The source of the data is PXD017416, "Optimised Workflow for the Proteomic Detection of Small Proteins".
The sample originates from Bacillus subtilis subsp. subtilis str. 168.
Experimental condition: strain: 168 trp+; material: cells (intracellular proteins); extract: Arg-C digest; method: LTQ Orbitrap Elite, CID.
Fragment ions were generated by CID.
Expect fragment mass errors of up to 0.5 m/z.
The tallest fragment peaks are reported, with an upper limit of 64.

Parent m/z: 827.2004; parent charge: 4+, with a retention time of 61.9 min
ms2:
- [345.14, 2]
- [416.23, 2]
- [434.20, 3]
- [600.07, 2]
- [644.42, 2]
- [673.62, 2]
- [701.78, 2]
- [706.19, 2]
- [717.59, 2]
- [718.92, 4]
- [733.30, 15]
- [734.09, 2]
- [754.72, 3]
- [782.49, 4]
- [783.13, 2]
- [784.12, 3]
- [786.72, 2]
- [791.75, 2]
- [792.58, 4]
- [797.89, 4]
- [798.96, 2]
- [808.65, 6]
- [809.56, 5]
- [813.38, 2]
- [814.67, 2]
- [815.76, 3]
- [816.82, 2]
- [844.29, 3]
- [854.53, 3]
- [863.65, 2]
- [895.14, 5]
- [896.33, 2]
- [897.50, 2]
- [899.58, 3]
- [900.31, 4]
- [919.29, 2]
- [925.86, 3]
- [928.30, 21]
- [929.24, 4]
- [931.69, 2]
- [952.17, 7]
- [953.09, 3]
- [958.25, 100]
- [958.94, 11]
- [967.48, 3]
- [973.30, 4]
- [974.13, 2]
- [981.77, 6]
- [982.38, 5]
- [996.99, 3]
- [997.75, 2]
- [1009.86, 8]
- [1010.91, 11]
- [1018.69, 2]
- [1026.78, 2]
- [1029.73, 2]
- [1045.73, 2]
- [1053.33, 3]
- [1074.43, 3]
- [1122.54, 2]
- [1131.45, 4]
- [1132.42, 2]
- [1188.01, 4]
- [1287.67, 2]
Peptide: FGASAPGETIINEYGFSVPNVVNRVKALINK at M+1 - tentative, 55%; FGASAPGETIINEYGFSVPNVVNRVKALIN(+0.98)K - doubtful, 15%; FGASAPGETIINEYGFSVPN(+0.98)VVNRVKALINK - doubtful, 5%; FGASAPGETIINEYGFSVPNVVN(+0.98)RVKALINK - doubtful, 5%; anything else - doubtful, 20%
The extra dalton could be deamidation or an isotope peak.
From protein: Transketolase (tkt, P45694) | Position in protein: 637-667 | Precursor neutral mass: 3304.772 Da (M+1 peak)
Matched peaks, assuming the first:
b5 434.20
y13^2 733.30
y16^2 899.58
y17^2 928.30
y26^3 958.25
y18^2 1009.86
y28^3 1010.91
b13 1287.67